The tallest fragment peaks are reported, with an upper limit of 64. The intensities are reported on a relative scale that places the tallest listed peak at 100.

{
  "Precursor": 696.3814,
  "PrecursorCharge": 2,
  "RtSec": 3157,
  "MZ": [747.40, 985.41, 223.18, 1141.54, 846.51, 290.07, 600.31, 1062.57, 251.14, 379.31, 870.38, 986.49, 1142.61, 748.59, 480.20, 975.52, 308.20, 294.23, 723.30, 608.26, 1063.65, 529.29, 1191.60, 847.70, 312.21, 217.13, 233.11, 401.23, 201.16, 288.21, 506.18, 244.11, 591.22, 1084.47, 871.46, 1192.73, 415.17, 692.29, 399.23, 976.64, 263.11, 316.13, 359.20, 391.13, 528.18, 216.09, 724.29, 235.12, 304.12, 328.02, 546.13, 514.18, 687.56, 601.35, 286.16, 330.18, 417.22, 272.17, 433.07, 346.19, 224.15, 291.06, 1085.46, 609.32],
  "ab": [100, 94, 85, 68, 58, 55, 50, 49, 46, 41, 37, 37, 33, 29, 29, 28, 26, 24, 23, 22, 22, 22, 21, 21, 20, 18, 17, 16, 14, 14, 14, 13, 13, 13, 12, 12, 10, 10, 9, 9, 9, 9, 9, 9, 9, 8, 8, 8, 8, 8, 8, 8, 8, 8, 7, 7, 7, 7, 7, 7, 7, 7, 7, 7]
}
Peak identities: 288.21 -> y2, 401.23 -> y3, 529.29 -> y4, 600.31 -> y5, 747.40 -> y6, 846.51 -> y7, 975.52 -> y8, 1062.57 -> y9, 1191.60 -> y10, 201.16 -> b2, 330.18 -> b3, 417.22 -> b4, 546.13 -> b5, 312.21 -> b3-H2O, 399.23 -> b4-H2O, 528.18 -> b5-H2O, 687.56 -> precursor-H2O++, 601.35 -> y5 M+1, 748.59 -> y6 M+1, 847.70 -> y7 M+1, 976.64 -> y8 M+1, 1063.65 -> y9 M+1, 1192.73 -> y10 M+1
Shortlist:
1. LSESEVFAQLIR | 0.99
Modified residues: none
Formula: C62H102N16O20
Calculated monoisotopic mass: 1390.7456 Da
Bond coverage: 9 of 11
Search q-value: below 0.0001
Source protein: Major intracellular serine protease (isp, P11018)
Taxon: Bacillus subtilis
Order not shown by the fragments: L1-S2, I11-R12

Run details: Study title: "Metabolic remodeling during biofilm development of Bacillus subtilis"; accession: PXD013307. The sample under study is from Bacillus subtilis subsp. subtilis NCIB 3610 = ATCC 6051 = DSM 10. The sample: strain: NCIB 3610; material: pellicle biofilm cells; time: 28 h. Cleavage enzyme: trypsin. The peptide ions were fragmented by HCD. MS2 resolution: low (0.5 m/z tolerance).